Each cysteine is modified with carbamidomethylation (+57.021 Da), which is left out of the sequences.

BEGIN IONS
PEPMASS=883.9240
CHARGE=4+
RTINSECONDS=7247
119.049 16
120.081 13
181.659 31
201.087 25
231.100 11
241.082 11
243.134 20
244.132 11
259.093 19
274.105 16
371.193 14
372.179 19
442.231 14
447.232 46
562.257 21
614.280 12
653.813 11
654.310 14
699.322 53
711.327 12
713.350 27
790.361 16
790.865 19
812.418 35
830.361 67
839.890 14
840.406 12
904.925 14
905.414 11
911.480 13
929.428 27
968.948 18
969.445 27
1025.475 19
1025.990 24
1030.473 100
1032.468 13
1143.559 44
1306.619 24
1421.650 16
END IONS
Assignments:
| m/z | ion |
|---|---|
| 201.087 | int. AE |
| 231.100 | int. EE-CO |
| 241.082 | int. EE-H2O |
| 243.134 | int. IE |
| 259.093 | int. EE |
| 274.105 | int. ESG |
| 371.193 | b4 |
| 372.179 | int. IEE |
| 442.231 | b5 |
| 447.232 | y4 |
| 562.257 | y5 |
| 614.280 | b7 |
| 653.813 | y11^2+ |
| 654.310 | y11^2+ isotope |
| 699.322 | y6 |
| 711.327 | y12^2+ |
| 713.350 | b8 |
| 790.361 | y14^2+ |
| 790.865 | y14^2+ isotope |
| 812.418 | b9 |
| 830.361 | y7 |
| 839.890 | y15^2+ |
| 911.480 | b10 |
| 929.428 | y8 |
| 968.948 | y17^2+ |
| 969.445 | y17^2+ isotope |
| 1025.475 | y18^2+ |
| 1030.473 | y9 |
| 1143.559 | y10 |
| 1306.619 | y11 |
| 1421.650 | y12 |
Best candidate: AAIDAGDVVVAEESGVIEEVSADYITVMHDNGTR 0.99
Elemental formula: C149H238N40O57S
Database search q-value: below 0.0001
Observed mass: 3531.667 Da

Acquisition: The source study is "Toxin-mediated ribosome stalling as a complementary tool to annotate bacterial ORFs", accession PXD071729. The sample was obtained from Mycobacterium tuberculosis H37Rv. Protein cleavage by trypsin. Acquisition instrument: Orbitrap Eclipse.